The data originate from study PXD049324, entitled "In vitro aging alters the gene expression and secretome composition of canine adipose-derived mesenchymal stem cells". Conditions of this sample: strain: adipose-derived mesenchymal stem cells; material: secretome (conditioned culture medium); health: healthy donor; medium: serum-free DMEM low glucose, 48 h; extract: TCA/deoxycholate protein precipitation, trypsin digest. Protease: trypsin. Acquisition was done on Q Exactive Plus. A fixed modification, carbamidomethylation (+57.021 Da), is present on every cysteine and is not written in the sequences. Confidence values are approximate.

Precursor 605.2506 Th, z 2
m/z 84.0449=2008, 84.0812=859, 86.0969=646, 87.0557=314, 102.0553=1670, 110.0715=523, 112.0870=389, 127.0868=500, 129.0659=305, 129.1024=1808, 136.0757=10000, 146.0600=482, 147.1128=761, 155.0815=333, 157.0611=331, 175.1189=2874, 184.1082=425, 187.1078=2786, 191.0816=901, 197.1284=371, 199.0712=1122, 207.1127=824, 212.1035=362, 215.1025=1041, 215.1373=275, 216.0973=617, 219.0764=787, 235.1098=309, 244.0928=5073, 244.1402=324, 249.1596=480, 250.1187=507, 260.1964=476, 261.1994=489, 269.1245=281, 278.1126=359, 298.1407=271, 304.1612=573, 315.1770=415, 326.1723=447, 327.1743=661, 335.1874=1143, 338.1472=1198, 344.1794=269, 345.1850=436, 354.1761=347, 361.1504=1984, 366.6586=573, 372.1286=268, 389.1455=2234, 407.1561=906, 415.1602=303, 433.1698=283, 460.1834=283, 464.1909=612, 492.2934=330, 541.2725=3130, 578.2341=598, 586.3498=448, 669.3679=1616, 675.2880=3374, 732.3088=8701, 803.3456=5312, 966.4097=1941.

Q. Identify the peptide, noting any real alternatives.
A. ENYAGPNCER - 0.99

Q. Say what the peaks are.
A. E-H2O immonium at 84.0449 | N immonium at 87.0557 | a1 at 102.0553 | R-NH3 immonium at 112.0870 | internal GP-CO at 127.0868 | internal AG at 129.0659 | Y immonium at 136.0757 | internal GP at 155.0815 | y1 at 175.1189 | internal PN-CO at 184.1082 | internal YA-CO at 207.1127 | internal PN at 212.1035 | a2 at 216.0973 | internal YA at 235.1098 | b2 at 244.0928 | internal NY-CO at 250.1187 | internal GPN at 269.1245 | internal NY at 278.1126 | y2 at 304.1612 | y5++ at 338.1472 | y6++ at 366.6586 | b3-H2O at 389.1455 | b3 at 407.1561 | b4-H2O at 460.1834 | y3 at 464.1909 | y4 at 578.2341 | y5 at 675.2880 | y6 at 732.3088 | y7 at 803.3456 | y8 at 966.4097

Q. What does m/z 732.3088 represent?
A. The annotation at m/z 732.3088 is y6, which stands for the last 6 residues (GPNCER), charge 1+.

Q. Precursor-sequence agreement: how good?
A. Compared with the calculated m/z (605.2513), the error amounts to -1.1 ppm.

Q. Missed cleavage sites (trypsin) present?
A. It has none.